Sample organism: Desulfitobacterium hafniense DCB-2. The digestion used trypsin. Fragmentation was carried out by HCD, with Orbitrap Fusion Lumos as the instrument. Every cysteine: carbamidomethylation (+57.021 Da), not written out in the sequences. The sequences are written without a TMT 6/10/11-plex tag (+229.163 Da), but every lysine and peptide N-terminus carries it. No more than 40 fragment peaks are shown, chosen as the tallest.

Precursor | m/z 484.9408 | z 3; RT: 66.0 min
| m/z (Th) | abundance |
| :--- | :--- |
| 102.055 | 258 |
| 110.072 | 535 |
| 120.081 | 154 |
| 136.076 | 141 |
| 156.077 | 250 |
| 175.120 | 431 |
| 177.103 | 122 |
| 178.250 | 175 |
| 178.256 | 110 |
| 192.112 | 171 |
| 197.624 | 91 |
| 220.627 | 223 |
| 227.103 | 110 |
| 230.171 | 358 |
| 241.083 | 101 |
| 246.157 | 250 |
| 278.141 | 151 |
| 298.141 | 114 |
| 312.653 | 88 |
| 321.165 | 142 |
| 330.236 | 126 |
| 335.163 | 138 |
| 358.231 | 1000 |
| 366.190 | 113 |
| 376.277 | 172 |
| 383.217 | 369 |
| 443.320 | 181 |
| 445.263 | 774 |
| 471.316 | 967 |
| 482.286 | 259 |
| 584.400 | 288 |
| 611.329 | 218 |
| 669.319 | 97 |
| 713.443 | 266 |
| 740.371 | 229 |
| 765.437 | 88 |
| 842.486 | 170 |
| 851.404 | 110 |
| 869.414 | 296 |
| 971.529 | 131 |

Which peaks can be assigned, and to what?
175.120 (y1), 246.157 (y2), 383.217 (y3), 192.112 (y3++), 482.286 (y4), 611.329 (y5), 740.371 (y6), 869.414 (y7), 358.231 (b1), 471.316 (b2), 584.400 (b3), 713.443 (b4), 842.486 (b5), 971.529 (b6), 366.190 (y3-NH3), 851.404 (y7-H2O), 330.236 (a1), 443.320 (a2), 102.055 (E immonium), 110.072 (H immonium), 230.171 (whole tag)

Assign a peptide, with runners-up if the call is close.
1. QIIEQ(+0.98)EVHAR, 0.99

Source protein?
Protein-arginine kinase (mcsB, B8G1T2), residues 244 to 253.

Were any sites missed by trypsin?
No.

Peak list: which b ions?
b1, b2, b3, b4, b5 and b6.